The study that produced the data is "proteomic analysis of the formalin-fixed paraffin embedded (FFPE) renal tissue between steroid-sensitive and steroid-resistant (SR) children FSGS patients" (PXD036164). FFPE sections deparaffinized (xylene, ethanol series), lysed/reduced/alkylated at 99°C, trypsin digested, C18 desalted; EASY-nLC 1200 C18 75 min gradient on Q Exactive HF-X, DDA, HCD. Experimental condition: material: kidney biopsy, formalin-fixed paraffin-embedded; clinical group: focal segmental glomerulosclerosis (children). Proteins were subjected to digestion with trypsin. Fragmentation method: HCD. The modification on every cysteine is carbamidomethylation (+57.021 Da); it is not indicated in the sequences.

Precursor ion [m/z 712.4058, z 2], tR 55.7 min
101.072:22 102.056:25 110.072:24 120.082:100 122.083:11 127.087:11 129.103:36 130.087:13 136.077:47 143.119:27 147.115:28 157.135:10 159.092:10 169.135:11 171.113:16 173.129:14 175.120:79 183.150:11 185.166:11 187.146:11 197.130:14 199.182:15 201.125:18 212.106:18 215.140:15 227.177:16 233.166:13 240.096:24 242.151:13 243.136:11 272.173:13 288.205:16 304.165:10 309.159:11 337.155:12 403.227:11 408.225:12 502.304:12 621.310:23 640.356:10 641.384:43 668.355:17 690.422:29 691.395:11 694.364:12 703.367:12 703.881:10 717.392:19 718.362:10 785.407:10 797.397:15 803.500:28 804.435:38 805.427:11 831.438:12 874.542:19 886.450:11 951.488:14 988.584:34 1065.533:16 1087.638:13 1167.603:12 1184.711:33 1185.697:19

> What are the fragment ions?
y1+ at 175.120 | y2+ at 288.205 | y6+ at 690.422 | y7+ at 803.500 | y8+ at 874.542 | y9+ at 988.584 | y10+ at 1087.638 | y11+ at 1184.711 | y12++ at 641.384 | b2+ at 240.096 | b3+ at 337.155 | b6+ at 621.310 | a2+ at 212.106 | a3+ at 309.159 | parent-NH3++ at 703.881 | internal-PPVN at 408.225

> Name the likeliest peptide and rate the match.
[+27.9949]-NPPVNAISTTLLR - fairly confident, 90%